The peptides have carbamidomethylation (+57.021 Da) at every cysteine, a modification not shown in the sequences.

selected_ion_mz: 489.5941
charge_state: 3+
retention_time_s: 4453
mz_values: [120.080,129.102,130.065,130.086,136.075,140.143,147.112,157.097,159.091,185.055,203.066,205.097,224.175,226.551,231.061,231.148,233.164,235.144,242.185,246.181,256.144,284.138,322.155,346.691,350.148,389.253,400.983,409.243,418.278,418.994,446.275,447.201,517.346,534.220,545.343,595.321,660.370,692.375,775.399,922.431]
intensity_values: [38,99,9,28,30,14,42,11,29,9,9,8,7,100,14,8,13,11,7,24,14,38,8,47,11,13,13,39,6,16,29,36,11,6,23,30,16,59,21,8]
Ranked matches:
1. KLFGVDDPWYVK | 0.99
Formula: C72H103N15O18; Explained intensity: 79%; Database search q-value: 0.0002; Protein: ABC transporter permease (CBS1_04835, A0ABX5QSH0)
Fragment annotation: 120.080 -> immonium F, 129.102 -> y1-H2O, 130.086 -> y1-NH3, 136.075 -> immonium Y, 147.112 -> y1, 157.097 -> int GV, 159.091 -> immonium W, 203.066 -> int DD-CO, 205.097 -> int FG, 224.175 -> b2-H2O, 231.061 -> int DD, 242.185 -> b2, 246.181 -> y2, 256.144 -> int PW-CO, 284.138 -> int PW, 322.155 -> int WY-CO, 346.691 -> y5²⁺, 350.148 -> int WY, 389.253 -> b3, 409.243 -> y3, 418.278 -> a4, 446.275 -> b4, 447.201 -> int PWY, 517.346 -> a5, 545.343 -> b5, 595.321 -> y4, 660.370 -> b6, 692.375 -> y5, 775.399 -> b7, 922.431 -> y7

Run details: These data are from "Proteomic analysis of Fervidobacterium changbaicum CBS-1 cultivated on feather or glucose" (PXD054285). Sampled organism(s): Fervidobacterium changbaicum. Experimental condition: strain: CBS-1; genome: CP026721. The peptides result from digestion with trypsin. For these measurements the instrument was Orbitrap Exploris 480.